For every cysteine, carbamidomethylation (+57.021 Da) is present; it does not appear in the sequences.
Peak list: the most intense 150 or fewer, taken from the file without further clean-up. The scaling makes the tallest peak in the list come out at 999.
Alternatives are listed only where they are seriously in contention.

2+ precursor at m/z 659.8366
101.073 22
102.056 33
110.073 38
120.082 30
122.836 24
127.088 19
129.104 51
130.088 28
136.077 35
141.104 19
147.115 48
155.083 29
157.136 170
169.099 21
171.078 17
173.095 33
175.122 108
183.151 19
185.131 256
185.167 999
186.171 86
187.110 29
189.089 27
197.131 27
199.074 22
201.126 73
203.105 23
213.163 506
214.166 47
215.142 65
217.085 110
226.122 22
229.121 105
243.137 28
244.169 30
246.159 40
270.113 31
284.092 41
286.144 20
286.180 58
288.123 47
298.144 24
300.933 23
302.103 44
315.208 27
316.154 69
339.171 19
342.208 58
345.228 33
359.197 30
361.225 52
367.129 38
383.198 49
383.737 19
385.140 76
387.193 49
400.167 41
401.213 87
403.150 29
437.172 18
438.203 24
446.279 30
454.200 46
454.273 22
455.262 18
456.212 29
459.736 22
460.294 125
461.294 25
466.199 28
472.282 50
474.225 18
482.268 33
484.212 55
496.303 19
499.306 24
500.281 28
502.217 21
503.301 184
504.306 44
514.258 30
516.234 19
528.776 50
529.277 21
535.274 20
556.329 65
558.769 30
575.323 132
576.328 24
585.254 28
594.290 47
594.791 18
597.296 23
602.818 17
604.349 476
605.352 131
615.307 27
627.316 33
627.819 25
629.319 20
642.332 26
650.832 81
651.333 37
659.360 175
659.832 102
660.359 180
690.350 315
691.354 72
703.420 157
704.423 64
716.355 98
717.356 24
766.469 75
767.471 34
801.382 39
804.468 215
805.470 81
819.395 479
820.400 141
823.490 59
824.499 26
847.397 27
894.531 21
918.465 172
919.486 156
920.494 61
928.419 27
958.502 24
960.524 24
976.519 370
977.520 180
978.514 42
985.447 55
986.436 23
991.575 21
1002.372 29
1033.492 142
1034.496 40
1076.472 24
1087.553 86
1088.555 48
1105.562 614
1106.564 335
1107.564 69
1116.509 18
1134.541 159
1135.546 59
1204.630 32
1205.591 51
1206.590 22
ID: LATDVEN(+0.98)DVSVR (almost certain)
Monoisotopic mass: 1317.6412 Da
Bonds covered: 10 of 11
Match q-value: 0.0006
Labelled peaks:
  102.056 E immonium
  157.136 a2
  175.122 y1
  185.131 b2
  270.113 internal ATD-H2O
  286.180 b3
  288.123 internal ATD
  298.144 internal TDV-H2O
  316.154 internal TDV
  361.225 y3
  383.198 b4-H2O
  387.193 internal ATDV
  401.213 b4
  459.736 y8^2
  460.294 y4
  461.294 y4 13C
  472.282 a5
  482.268 b5-H2O
  500.281 b5
  558.769 y10-H2O^2
  575.323 y5
  576.328 y5 13C
  594.290 y11-H2O^2
  594.791 y11-H2O^2 13C
  629.319 b6
  650.832 prec-H2O^2
  651.333 prec-H2O^2 13C
  690.350 y6
  691.354 y6 13C
  801.382 y7-H2O
  819.395 y7
  820.400 y7 13C
  918.465 y8
  1033.492 y9
  1034.496 y9 13C
  1134.541 y10
  1135.546 y10 13C
  1205.591 y11
  1206.590 y11 13C

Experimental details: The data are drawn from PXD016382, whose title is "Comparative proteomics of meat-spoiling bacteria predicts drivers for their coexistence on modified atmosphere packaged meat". Recorded for this sample: material: bacterial cells; medium: meat simulation medium; time: exponential growth phase. Protein cleavage by trypsin. Recorded with HCD fragmentation (instrument: Q Exactive HF-X).